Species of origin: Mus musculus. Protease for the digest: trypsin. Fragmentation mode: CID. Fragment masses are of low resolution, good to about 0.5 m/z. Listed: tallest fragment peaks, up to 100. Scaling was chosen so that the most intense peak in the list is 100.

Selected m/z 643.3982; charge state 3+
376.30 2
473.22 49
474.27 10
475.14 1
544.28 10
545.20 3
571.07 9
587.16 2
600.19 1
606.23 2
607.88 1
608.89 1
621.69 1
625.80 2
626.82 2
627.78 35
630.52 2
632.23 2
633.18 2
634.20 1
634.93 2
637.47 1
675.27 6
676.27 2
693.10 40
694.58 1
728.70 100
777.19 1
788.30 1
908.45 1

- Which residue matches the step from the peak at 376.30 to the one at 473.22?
  The spacing of 96.92 matches proline (P), whose residue mass is 97.05.

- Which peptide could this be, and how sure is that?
  [TMT6plex]-SGLLLWQLLMAPK[TMT6plex], probability 99%

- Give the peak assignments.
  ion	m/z
b11^2	728.70
y2	473.22
b10^2	693.10
b9^2	627.78
y3	544.28
y2 isotope	474.27
b8^2	571.07
y4	675.27
y3 isotope	545.20
y4 isotope	676.27
y1	376.30